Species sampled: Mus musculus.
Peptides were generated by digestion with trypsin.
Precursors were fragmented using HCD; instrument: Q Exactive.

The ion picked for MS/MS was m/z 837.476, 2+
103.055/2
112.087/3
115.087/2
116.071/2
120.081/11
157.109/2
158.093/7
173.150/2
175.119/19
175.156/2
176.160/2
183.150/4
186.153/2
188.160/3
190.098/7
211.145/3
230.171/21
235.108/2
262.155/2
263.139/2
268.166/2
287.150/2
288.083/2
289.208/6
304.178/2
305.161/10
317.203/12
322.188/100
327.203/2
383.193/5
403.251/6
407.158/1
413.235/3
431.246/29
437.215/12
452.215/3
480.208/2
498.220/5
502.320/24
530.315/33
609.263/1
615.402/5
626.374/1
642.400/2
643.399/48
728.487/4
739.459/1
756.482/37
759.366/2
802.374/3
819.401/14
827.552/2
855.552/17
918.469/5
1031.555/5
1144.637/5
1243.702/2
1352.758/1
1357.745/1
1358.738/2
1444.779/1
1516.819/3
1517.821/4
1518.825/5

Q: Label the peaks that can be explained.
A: 175.119 -> y1 | 322.188 -> y2 | 437.215 -> y3 | 609.263 -> y5 | 819.401 -> y7 | 918.469 -> y8 | 1031.555 -> y9 | 1144.637 -> y10 | 1243.702 -> y11 | 1357.745 -> y12 | 317.203 -> b1 | 431.246 -> b2 | 530.315 -> b3 | 643.399 -> b4 | 756.482 -> b5 | 855.552 -> b6 | 1352.758 -> b11 | 157.109 -> y1-H2O | 158.093 -> y1-NH3 | 304.178 -> y2-H2O | 305.161 -> y2-NH3 | 802.374 -> y7-NH3 | 413.235 -> b2-H2O | 626.374 -> b4-NH3 | 739.459 -> b5-NH3 | 289.208 -> a1 | 403.251 -> a2 | 502.320 -> a3 | 615.402 -> a4 | 728.487 -> a5 | 827.552 -> a6 | 183.150 -> int(PL-CO) | 211.145 -> int(PL) | 268.166 -> int(PLG) | 288.083 -> int(GDD) | 327.203 -> int(NVL) | 383.193 -> int(PLGD) | 498.220 -> int(PLGDD) | 112.087 -> imm. R-NH3 | 120.081 -> imm. F | 230.171 -> cleaved tag | 1358.738 -> y12 13C

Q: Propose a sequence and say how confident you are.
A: [+229.1629]-SNVLLVPLGDDFR - very strong

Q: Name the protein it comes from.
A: Alpha-mannosidase 2x (Man2a2, Q8BRK9), residues 416 to 428 (not unique: other genes encoding it, 1).

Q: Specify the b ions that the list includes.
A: b1, b2, b3, b4, b5, b6 and b11.

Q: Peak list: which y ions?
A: y1, y2, y3, y5, y7, y8, y9, y10, y11 and y12.

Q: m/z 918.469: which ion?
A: m/z 918.469 is due to y8, that is, the last 8 residues (VPLGDDFR), charge 1+.